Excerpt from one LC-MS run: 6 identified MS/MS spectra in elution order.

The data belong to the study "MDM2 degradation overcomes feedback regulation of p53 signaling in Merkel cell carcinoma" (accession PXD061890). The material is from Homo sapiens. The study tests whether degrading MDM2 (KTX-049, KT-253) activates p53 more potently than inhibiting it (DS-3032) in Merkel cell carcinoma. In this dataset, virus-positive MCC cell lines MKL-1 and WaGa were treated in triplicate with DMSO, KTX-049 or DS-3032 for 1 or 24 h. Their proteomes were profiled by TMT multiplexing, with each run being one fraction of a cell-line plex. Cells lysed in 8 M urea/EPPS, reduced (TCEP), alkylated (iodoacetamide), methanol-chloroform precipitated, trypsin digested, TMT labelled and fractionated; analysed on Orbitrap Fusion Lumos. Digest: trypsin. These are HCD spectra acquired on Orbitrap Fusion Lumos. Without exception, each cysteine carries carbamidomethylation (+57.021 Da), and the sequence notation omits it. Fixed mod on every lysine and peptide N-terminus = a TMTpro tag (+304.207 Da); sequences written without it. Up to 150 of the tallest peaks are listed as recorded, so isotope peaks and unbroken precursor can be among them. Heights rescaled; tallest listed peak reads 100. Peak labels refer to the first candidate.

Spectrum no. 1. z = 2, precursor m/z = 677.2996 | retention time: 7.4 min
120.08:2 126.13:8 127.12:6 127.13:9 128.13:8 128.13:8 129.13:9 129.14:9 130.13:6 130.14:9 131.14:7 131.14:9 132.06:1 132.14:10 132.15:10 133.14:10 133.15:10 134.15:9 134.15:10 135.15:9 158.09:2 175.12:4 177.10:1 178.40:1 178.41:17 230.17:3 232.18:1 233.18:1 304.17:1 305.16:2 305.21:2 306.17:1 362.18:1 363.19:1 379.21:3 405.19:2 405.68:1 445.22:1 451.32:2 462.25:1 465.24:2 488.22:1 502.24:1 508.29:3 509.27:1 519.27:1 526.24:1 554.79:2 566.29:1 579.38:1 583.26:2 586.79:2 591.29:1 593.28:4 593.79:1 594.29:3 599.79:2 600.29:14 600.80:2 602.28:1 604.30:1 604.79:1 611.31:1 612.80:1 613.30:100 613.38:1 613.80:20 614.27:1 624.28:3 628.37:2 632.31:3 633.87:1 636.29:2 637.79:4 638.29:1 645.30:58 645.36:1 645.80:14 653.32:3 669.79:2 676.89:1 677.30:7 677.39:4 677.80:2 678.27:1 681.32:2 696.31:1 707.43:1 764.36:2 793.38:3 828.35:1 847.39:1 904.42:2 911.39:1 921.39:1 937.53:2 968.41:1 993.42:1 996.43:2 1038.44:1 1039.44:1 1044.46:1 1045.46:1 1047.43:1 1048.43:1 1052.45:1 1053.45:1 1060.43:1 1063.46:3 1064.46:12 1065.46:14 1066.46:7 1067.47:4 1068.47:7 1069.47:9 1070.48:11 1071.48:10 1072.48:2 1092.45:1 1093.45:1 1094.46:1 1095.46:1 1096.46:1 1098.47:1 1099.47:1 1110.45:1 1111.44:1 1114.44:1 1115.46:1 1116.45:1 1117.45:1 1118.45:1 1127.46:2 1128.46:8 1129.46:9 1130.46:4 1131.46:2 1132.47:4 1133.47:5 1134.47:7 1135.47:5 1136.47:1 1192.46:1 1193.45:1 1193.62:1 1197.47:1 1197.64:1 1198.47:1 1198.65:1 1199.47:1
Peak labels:
* 120.08 = immonium F
* 126.13 = reporter ion
* 127.12 = reporter ion
* 127.13 = reporter ion
* 128.13 = reporter ion
* 128.13 = reporter ion
* 129.13 = reporter ion
* 129.14 = reporter ion
* 130.13 = reporter ion
* 130.14 = reporter ion
* 131.14 = reporter ion
* 131.14 = reporter ion
* 132.14 = reporter ion
* 132.15 = reporter ion
* 133.14 = reporter ion
* 133.15 = reporter ion
* 134.15 = reporter ion
* 134.15 = reporter ion
* 135.15 = reporter ion
* 158.09 = y1-NH3
* 175.12 = y1
* 305.16 = y2-NH3
* 305.21 = intact tag
* 362.18 = y3-NH3
* 379.21 = y3
* 462.25 = y4-CH4SO
* 465.24 = b1
* 526.24 = y4
* 566.29 = a2
* 645.30 = precursor-CH4SO^2+
* 645.80 = precursor-CH4SO^2+ isotope
* 653.32 = a3
* 677.30 = precursor^2+
* 677.80 = precursor^2+ isotope
* 681.32 = b3
* 696.31 = y6-CH4SO
* 764.36 = b4-CH4SO
* 828.35 = b4
* 911.39 = b5-CH4SO
* 968.41 = b6-CH4SO
Best hit: CESM[Oxidation]M[Oxidation]GFR
Confidence: fairly confident
Order taken from the database: E2-S3, G6-F7

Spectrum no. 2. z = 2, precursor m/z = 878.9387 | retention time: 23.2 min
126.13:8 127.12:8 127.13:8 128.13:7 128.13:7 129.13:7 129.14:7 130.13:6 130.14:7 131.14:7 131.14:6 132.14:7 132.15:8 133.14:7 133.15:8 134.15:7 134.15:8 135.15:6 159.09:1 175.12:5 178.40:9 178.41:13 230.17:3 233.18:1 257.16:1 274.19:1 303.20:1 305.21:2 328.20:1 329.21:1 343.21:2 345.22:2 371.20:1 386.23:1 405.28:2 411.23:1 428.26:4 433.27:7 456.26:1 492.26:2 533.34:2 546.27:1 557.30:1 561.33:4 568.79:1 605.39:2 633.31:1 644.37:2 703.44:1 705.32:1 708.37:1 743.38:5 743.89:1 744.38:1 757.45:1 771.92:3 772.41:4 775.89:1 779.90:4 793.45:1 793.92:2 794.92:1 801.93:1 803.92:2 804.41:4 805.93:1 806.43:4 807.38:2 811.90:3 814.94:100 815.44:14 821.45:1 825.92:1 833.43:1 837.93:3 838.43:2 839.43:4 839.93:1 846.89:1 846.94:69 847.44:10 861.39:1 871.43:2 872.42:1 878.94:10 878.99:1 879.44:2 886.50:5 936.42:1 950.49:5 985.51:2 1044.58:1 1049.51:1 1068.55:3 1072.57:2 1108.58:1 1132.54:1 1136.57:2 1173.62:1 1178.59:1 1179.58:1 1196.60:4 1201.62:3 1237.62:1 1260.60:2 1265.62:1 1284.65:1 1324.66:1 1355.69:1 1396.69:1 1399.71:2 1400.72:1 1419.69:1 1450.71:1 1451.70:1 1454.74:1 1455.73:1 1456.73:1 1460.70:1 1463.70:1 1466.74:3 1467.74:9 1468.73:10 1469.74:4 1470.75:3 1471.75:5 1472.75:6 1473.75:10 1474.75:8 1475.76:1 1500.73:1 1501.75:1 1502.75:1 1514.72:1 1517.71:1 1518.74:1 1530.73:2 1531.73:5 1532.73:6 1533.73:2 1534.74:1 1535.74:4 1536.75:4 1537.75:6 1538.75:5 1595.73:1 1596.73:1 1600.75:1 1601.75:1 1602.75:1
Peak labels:
* 126.13 = reporter ion
* 127.12 = reporter ion
* 127.13 = reporter ion
* 128.13 = reporter ion
* 128.13 = reporter ion
* 129.13 = reporter ion
* 129.14 = reporter ion
* 130.13 = reporter ion
* 130.14 = reporter ion
* 131.14 = reporter ion
* 131.14 = reporter ion
* 132.14 = reporter ion
* 132.15 = reporter ion
* 133.14 = reporter ion
* 133.15 = reporter ion
* 134.15 = reporter ion
* 134.15 = reporter ion
* 135.15 = reporter ion
* 159.09 = immonium W
* 175.12 = y1
* 257.16 = y2-NH3
* 274.19 = y2
* 305.21 = intact tag
* 328.20 = y3-NH3
* 345.22 = y3
* 405.28 = a1
* 428.26 = y4-CH4SO
* 433.27 = b1
* 492.26 = y4
* 533.34 = a2
* 557.30 = y5-CH4SO
* 561.33 = b2
* 644.37 = b3-CH4SO
* 708.37 = b3
* 743.38 = y6-CH4SO
* 744.38 = y6-CH4SO isotope
* 757.45 = b4-CH4SO
* 793.45 = a4
* 807.38 = y6
* 821.45 = b4
* 846.94 = precursor-CH4SO^2+
* 847.44 = precursor-CH4SO^2+ isotope
* 872.42 = y7-CH4SO
* 878.94 = precursor^2+
* 879.44 = precursor^2+ isotope
* 886.50 = b5-CH4SO
* 936.42 = y7
* 950.49 = b5
* 985.51 = y8-CH4SO
* 1049.51 = y8
* 1072.57 = b6-CH4SO
* 1108.58 = a6
* 1132.54 = y9-CH4SO
* 1136.57 = b6
* 1201.62 = b7-CH4SO
* 1237.62 = a7
* 1260.60 = y10-CH4SO
* 1265.62 = b7
* 1419.69 = b9-CH4SO
Best hit: QQM[Oxidation]LEWEM[Oxidation]AVR
Confidence: fairly confident
Order taken from the database: none

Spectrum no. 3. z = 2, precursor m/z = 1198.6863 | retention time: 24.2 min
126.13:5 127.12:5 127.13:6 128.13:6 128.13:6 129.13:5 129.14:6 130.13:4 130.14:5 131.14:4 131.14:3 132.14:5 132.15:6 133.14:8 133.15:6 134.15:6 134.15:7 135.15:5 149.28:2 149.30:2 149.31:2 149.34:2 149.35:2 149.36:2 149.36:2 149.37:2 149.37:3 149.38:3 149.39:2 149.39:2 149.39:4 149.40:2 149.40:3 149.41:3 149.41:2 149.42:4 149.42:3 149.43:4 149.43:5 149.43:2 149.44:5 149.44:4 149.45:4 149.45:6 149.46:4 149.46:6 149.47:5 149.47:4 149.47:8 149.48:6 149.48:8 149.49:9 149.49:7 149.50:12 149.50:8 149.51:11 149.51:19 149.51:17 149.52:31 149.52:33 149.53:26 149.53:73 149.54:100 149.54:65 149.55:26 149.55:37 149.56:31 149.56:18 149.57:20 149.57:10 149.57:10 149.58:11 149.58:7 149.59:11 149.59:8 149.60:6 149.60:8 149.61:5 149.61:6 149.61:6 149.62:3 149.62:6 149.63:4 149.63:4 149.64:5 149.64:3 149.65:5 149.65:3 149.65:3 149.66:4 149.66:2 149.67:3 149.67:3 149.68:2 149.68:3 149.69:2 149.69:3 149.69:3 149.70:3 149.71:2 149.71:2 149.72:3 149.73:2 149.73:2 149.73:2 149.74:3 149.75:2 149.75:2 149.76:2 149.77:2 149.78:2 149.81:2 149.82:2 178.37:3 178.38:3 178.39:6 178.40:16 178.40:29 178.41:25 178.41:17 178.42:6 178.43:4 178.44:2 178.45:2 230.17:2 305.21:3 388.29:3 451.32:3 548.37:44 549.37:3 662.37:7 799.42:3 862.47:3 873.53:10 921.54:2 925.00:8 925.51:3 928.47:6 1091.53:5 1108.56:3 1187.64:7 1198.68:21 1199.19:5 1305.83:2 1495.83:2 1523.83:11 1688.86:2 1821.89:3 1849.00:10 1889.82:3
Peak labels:
* 126.13 = reporter ion
* 127.12 = reporter ion
* 127.13 = reporter ion
* 128.13 = reporter ion
* 128.13 = reporter ion
* 129.13 = reporter ion
* 129.14 = reporter ion
* 130.13 = reporter ion
* 130.14 = reporter ion
* 131.14 = reporter ion
* 131.14 = reporter ion
* 132.14 = reporter ion
* 132.15 = reporter ion
* 133.14 = reporter ion
* 133.15 = reporter ion
* 134.15 = reporter ion
* 134.15 = reporter ion
* 135.15 = reporter ion
* 305.21 = intact tag
* 451.32 = y1
* 548.37 = y2
* 549.37 = y2 isotope
* 662.37 = b3
* 799.42 = b4
* 873.53 = y5
* 925.00 = b10^2+
* 925.51 = b10^2+ isotope
* 928.47 = b5
* 1091.53 = b6
* 1198.68 = precursor^2+
* 1199.19 = precursor^2+ isotope
* 1305.83 = y6
* 1495.83 = a7
* 1523.83 = b7
* 1849.00 = b10
Best hit: LEDHEYKPLDPK
Confidence: fairly confident
Order taken from the database: L1-D3, P8-D10

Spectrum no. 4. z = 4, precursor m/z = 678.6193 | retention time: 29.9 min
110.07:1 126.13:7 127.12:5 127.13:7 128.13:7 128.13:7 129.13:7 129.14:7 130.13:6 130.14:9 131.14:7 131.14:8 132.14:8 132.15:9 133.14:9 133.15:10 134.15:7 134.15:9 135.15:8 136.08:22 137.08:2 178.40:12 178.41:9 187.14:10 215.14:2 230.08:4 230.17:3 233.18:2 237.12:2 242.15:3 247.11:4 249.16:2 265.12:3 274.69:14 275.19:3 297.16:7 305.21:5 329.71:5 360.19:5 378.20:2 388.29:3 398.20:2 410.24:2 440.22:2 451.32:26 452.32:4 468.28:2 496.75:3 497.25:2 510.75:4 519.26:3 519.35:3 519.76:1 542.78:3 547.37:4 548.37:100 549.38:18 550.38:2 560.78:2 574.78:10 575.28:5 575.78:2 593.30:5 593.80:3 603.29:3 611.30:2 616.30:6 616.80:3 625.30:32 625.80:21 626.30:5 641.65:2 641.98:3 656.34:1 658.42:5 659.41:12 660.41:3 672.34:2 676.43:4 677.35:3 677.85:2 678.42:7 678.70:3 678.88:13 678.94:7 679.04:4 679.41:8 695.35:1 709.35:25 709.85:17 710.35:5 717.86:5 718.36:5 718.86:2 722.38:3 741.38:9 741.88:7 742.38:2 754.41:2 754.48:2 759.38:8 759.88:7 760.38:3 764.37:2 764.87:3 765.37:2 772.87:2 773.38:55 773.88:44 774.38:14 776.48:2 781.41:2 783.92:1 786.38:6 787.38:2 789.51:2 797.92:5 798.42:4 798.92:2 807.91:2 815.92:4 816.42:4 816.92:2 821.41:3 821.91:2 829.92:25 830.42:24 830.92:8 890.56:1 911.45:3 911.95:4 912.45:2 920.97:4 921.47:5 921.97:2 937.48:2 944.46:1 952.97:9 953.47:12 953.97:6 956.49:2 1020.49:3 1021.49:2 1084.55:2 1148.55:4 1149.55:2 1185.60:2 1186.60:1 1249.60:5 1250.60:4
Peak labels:
* 110.07 = immonium H
* 126.13 = reporter ion
* 127.12 = reporter ion
* 127.13 = reporter ion
* 128.13 = reporter ion
* 128.13 = reporter ion
* 129.13 = reporter ion
* 129.14 = reporter ion
* 130.13 = reporter ion
* 130.14 = reporter ion
* 131.14 = reporter ion
* 131.14 = reporter ion
* 132.14 = reporter ion
* 132.15 = reporter ion
* 133.14 = reporter ion
* 133.15 = reporter ion
* 134.15 = reporter ion
* 134.15 = reporter ion
* 135.15 = reporter ion
* 136.08 = immonium Y
* 137.08 = immonium Y isotope
* 187.14 = internal-TL-CO
* 215.14 = internal-TL
* 237.12 = internal-YT-CO
* 242.15 = internal-QL
* 247.11 = internal-YT-H2O
* 265.12 = internal-YT
* 274.69 = y2^2+
* 275.19 = y2^2+ isotope
* 297.16 = internal-PAQ
* 305.21 = intact tag
* 360.19 = internal-LYT-H2O
* 378.20 = internal-LYT
* 398.20 = internal-QTPA
* 410.24 = internal-PAQL
* 451.32 = y1
* 452.32 = y1 isotope
* 468.28 = b1
* 510.75 = b6^2+
* 548.37 = y2
* 549.38 = y2 isotope
* 550.38 = y2 2nd isotope
* 574.78 = b7^2+
* 575.28 = b7^2+ isotope
* 575.78 = b7^2+ 2nd isotope
* 616.30 = b8-H2O^2+
* 616.80 = b8-H2O^2+ isotope
* 625.30 = b8^2+
* 625.80 = b8^2+ isotope
* 626.30 = b8^2+ 2nd isotope
* 658.42 = y3-H2O
* 659.41 = y3-NH3
* 660.41 = y3-NH3 isotope
* 672.34 = b3
* 676.43 = y3
* 709.35 = b10^2+
* 709.85 = b10^2+ isotope
* 710.35 = b10^2+ 2nd isotope
* 722.38 = b4-CH4SO
* 764.37 = b11-H2O^2+
* 764.87 = b11-NH3^2+
* 765.37 = b11-NH3^2+ isotope
* 773.38 = b11^2+
* 773.88 = b11^2+ isotope
* 774.38 = b11^2+ 2nd isotope
* 786.38 = b4
* 787.38 = b4 isotope
* 789.51 = y4
* 821.41 = b12-NH3^2+
* 821.91 = b12-NH3^2+ isotope
* 829.92 = b12^2+
* 830.42 = b12^2+ isotope
* 830.92 = b12^2+ 2nd isotope
* 890.56 = y5
* 911.45 = b13^2+
* 911.95 = b13^2+ isotope
* 912.45 = b13^2+ 2nd isotope
* 952.97 = b14-H2O^2+
* 953.47 = b14-H2O^2+ isotope
* 953.97 = b14-H2O^2+ 2nd isotope
* 956.49 = b6-CH4SO
* 1020.49 = b6
* 1021.49 = b6 isotope
* 1084.55 = b7-CH4SO
* 1148.55 = b7
* 1149.55 = b7 isotope
* 1185.60 = b8-CH4SO
* 1186.60 = b8-CH4SO isotope
* 1249.60 = b8
* 1250.60 = b8 isotope
Best hit: YGM[Oxidation]NPHQTPAQLYTLQPK
Confidence: confident
Order taken from the database: G2-M3, P5-H6, P9-A10

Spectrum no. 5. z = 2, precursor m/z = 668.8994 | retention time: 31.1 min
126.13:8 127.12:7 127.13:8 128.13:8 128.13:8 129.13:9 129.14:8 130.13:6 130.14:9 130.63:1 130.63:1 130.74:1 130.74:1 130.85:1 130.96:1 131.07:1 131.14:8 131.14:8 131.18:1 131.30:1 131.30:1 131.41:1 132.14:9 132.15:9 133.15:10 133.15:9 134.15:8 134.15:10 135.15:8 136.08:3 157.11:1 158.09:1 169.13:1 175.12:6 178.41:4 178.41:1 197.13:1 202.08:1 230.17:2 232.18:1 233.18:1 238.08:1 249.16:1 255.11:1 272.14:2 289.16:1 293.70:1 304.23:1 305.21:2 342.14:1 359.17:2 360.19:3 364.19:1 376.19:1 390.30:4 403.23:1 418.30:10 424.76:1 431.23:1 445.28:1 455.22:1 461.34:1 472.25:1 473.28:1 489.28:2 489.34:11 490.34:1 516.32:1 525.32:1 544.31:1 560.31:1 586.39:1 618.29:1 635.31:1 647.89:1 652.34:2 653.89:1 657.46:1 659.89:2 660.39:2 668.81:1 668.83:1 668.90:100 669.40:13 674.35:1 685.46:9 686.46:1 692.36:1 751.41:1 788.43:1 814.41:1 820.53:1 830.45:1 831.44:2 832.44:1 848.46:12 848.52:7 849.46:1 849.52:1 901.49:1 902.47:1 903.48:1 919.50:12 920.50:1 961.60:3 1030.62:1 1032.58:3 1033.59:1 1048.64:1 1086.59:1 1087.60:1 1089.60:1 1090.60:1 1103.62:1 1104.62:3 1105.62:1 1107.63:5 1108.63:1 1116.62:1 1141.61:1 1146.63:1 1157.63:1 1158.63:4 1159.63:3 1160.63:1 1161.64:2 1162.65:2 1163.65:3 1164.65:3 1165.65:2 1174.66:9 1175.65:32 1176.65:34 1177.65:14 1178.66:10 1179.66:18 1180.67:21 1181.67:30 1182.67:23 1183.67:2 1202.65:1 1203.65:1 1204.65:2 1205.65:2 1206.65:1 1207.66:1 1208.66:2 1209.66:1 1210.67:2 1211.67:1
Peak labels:
* 126.13 = reporter ion
* 127.12 = reporter ion
* 127.13 = reporter ion
* 128.13 = reporter ion
* 128.13 = reporter ion
* 129.13 = reporter ion
* 129.14 = reporter ion
* 130.13 = reporter ion
* 130.14 = reporter ion
* 131.14 = reporter ion
* 131.14 = reporter ion
* 132.14 = reporter ion
* 132.15 = reporter ion
* 133.15 = reporter ion
* 133.15 = reporter ion
* 134.15 = reporter ion
* 134.15 = reporter ion
* 135.15 = reporter ion
* 136.08 = immonium Y
* 157.11 = y1-H2O
* 158.09 = y1-NH3
* 175.12 = y1
* 272.14 = y2-NH3
* 289.16 = y2
* 305.21 = intact tag
* 359.17 = y3-NH3
* 360.19 = internal-PVY
* 364.19 = internal-YLS
* 376.19 = y3
* 390.30 = a1
* 418.30 = b1
* 431.23 = internal-APVY
* 461.34 = a2
* 472.25 = y4-NH3
* 473.28 = internal-PVYL
* 489.28 = y4
* 489.34 = b2
* 490.34 = b2 isotope
* 560.31 = internal-PVYLS
* 586.39 = b3
* 635.31 = y5-NH3
* 652.34 = y5
* 657.46 = a4
* 659.89 = precursor-H2O^2+
* 660.39 = precursor-NH3^2+
* 668.90 = precursor^2+
* 669.40 = precursor^2+ isotope
* 674.35 = internal-PVYLSN
* 685.46 = b4
* 686.46 = b4 isotope
* 751.41 = y6
* 820.53 = a5
* 830.45 = y7-H2O
* 831.44 = y7-NH3
* 832.44 = y7-NH3 isotope
* 848.46 = y7
* 848.52 = b5
* 849.46 = y7 isotope
* 849.52 = b5 isotope
* 901.49 = y8-H2O
* 902.47 = y8-NH3
* 903.48 = y8-NH3 isotope
* 919.50 = y8
* 920.50 = y8 isotope
* 961.60 = b6
* 1030.62 = b7-H2O
* 1048.64 = b7
Best hit: LAPVYLSNR
Confidence: confident
Order taken from the database: none

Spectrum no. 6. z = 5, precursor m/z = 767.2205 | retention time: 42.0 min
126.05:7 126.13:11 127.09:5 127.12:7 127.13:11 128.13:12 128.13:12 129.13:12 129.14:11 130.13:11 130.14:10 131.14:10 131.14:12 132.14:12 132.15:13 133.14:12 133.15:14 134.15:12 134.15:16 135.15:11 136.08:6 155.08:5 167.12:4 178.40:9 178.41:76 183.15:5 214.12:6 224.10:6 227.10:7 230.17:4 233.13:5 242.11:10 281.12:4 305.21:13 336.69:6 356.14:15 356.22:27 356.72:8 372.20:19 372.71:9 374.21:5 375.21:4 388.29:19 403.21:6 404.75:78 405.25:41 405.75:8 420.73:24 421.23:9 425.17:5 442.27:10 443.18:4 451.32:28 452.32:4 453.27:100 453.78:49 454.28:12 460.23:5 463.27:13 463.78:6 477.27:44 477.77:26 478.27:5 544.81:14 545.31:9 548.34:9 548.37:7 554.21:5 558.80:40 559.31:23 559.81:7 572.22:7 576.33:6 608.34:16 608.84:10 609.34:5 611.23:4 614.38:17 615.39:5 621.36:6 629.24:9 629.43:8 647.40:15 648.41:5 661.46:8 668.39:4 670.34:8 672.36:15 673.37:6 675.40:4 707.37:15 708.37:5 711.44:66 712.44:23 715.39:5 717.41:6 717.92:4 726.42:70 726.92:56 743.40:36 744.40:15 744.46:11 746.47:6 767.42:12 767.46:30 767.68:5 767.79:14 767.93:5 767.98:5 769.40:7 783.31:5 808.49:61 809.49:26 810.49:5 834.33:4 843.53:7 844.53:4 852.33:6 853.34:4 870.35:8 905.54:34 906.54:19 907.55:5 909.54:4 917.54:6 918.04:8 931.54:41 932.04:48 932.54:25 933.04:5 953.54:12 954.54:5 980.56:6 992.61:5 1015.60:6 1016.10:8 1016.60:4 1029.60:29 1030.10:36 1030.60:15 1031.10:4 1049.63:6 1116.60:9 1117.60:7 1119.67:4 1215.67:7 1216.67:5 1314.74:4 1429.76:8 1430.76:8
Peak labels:
* 126.13 = reporter ion
* 127.09 = internal-GP-CO
* 127.12 = reporter ion
* 127.13 = reporter ion
* 128.13 = reporter ion
* 128.13 = reporter ion
* 129.13 = reporter ion
* 129.14 = reporter ion
* 130.13 = reporter ion
* 130.14 = reporter ion
* 131.14 = reporter ion
* 131.14 = reporter ion
* 132.14 = reporter ion
* 132.15 = reporter ion
* 133.14 = reporter ion
* 133.15 = reporter ion
* 134.15 = reporter ion
* 134.15 = reporter ion
* 135.15 = reporter ion
* 136.08 = immonium Y
* 155.08 = internal-GP
* 224.10 = internal-PGS-H2O
* 227.10 = internal-PE
* 242.11 = internal-PGS
* 305.21 = intact tag
* 336.69 = b3^2+
* 356.14 = internal-PEE
* 356.22 = y3^2+
* 356.72 = y3^2+ isotope
* 372.20 = b4^2+
* 372.71 = b4^2+ isotope
* 374.21 = internal-PLY
* 404.75 = y4^2+
* 405.25 = y4^2+ isotope
* 405.75 = y4^2+ 2nd isotope
* 420.73 = b5^2+
* 421.23 = b5^2+ isotope
* 442.27 = b1
* 443.18 = internal-PEES
* 451.32 = y1
* 452.32 = y1 isotope
* 453.27 = y5^2+
* 453.78 = y5^2+ isotope
* 454.28 = y5^2+ 2nd isotope
* 477.27 = b6^2+
* 477.77 = b6^2+ isotope
* 478.27 = b6^2+ 2nd isotope
* 548.34 = internal-DK
* 558.80 = b7^2+
* 559.31 = b7^2+ isotope
* 559.81 = b7^2+ 2nd isotope
* 572.22 = internal-PEESE
* 608.34 = b8^2+
* 608.84 = b8^2+ isotope
* 609.34 = b8^2+ 2nd isotope
* 614.38 = y2
* 615.39 = y2 isotope
* 621.36 = b11^3+
* 629.24 = internal-PEESEG
* 629.43 = internal-KPV
* 647.40 = internal-VDK
* 648.41 = internal-VDK isotope
* 672.36 = b3
* 673.37 = b3 isotope
* 711.44 = y3
* 712.44 = y3 isotope
* 715.39 = b10^2+
* 743.40 = b4
* 744.40 = b4 isotope
* 744.46 = internal-VDKP
* 746.47 = internal-VVDK
* 808.49 = y4
* 809.49 = y4 isotope
* 810.49 = y4 2nd isotope
* 905.54 = y5
* 906.54 = y5 isotope
* 907.55 = y5 2nd isotope
* 931.54 = b11^2+
* 932.04 = b11^2+ isotope
* 932.54 = b11^2+ 2nd isotope
* 933.04 = b11^2+ 3rd isotope
* 953.54 = b6
* 954.54 = b6 isotope
* 1029.60 = b13^2+
* 1030.10 = b13^2+ isotope
* 1030.60 = b13^2+ 2nd isotope
* 1031.10 = b13^2+ 3rd isotope
* 1116.60 = b7
* 1117.60 = b7 isotope
* 1215.67 = b8
* 1216.67 = b8 isotope
* 1314.74 = b9
* 1429.76 = b10
* 1430.76 = b10 isotope
Best hit: HTEAPLYVVDKPVPEESEGPGSPPPYK
Confidence: confident
Order taken from the database: T2-E3, P12-V13, P14-S22